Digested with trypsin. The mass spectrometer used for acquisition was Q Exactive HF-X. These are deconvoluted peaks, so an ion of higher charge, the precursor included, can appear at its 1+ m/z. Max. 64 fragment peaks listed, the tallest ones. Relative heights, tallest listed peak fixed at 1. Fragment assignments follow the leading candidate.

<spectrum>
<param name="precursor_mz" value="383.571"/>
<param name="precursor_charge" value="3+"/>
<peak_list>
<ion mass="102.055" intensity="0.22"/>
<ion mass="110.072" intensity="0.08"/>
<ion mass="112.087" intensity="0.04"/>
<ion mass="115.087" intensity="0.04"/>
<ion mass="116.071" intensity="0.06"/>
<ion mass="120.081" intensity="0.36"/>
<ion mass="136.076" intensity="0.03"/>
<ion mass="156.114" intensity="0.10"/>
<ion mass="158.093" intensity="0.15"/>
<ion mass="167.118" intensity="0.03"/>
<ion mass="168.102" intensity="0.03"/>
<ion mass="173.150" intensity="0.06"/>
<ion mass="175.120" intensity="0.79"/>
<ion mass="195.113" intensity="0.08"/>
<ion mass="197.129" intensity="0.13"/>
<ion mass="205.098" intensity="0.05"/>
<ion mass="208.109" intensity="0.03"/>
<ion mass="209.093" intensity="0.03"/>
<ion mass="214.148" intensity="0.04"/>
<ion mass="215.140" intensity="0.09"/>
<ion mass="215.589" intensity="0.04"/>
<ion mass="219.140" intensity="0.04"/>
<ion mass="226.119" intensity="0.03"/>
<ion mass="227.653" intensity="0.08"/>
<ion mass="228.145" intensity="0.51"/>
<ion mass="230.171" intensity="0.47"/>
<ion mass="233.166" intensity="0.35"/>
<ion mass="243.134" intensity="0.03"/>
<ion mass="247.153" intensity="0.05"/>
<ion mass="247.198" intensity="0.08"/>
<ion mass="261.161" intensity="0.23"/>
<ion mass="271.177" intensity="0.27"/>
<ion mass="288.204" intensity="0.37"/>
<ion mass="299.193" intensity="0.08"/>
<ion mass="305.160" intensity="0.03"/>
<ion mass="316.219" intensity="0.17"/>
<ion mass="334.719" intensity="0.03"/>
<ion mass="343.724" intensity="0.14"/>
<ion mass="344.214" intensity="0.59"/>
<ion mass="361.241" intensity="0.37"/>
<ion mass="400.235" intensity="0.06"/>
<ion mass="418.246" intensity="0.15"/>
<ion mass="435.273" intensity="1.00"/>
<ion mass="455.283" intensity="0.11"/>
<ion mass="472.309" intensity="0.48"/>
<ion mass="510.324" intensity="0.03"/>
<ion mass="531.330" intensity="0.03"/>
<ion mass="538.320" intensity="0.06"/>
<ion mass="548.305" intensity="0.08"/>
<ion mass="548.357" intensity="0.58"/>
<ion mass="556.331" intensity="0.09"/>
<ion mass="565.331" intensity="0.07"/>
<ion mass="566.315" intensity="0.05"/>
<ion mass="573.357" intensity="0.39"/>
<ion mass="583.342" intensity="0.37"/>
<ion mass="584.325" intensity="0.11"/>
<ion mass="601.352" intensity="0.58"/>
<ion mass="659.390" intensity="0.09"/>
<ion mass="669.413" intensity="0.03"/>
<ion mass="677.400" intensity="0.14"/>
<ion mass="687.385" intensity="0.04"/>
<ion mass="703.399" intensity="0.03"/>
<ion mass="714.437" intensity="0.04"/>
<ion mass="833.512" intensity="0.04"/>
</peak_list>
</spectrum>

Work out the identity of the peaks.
[(175.120, "y(1)"), (288.204, "y(2)"), (435.273, "y(3)"), (548.357, "y(4)"), (677.400, "y(5)"), (472.309, "b(2)"), (601.352, "b(3)"), (714.437, "b(4)"), (158.093, "y(1)-NH3"), (271.177, "y(2)-NH3"), (418.246, "y(3)-NH3"), (531.330, "y(4)-NH3"), (659.390, "y(5)-H2O"), (455.283, "b(2)-NH3"), (227.653, "b(2)-H2O++"), (228.145, "b(2)-NH3++"), (583.342, "b(3)-H2O"), (584.325, "b(3)-NH3"), (573.357, "a(3)"), (215.140, "internal EI-CO"), (233.166, "internal IF-CO"), (243.134, "internal EI"), (261.161, "internal IF"), (102.055, "imm E"), (112.087, "imm R-NH3"), (120.081, "imm F"), (230.171, "whole tag")]

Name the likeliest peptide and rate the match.
NK[TMT6plex]EIFLR
Reliability: 99%

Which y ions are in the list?
y1, y2, y3, y4 and y5.